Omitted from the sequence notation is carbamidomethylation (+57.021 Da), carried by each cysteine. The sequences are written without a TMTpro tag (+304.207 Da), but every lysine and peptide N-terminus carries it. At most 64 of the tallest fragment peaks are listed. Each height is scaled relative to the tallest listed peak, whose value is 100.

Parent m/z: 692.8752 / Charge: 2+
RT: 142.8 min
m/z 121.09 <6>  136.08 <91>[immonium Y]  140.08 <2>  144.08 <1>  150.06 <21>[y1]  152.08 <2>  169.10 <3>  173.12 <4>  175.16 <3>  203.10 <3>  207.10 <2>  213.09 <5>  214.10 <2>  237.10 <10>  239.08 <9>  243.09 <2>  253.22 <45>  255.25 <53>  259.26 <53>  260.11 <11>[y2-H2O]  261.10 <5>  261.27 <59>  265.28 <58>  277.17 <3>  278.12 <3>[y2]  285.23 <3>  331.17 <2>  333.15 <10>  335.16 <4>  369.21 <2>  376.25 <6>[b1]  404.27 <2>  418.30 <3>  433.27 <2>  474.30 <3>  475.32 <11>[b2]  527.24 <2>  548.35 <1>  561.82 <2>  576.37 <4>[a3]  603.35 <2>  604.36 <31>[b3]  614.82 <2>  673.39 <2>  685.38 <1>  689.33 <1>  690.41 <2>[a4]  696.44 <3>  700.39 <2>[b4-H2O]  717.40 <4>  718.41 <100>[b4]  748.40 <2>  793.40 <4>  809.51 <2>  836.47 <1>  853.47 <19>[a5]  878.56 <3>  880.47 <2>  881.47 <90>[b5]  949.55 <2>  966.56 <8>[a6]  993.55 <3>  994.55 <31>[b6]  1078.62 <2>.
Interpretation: AVENYLIQM - 99%
Calculated monoisotopic mass: 1383.7393 Da | Measured neutral mass: 1383.736 Da | Termini: one end was not made by the enzyme

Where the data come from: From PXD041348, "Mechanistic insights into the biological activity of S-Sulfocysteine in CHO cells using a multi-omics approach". The biological source of the sample is Cricetulus griseus. Sample conditions: run type: fraction series; strain: CHO-K1 GS; material: cells; extract: tryptic peptides, high pH reversed-phase fraction; fraction: fraction 2. Proteins were subjected to digestion with trypsin. The peptides were measured on timsTOF Pro.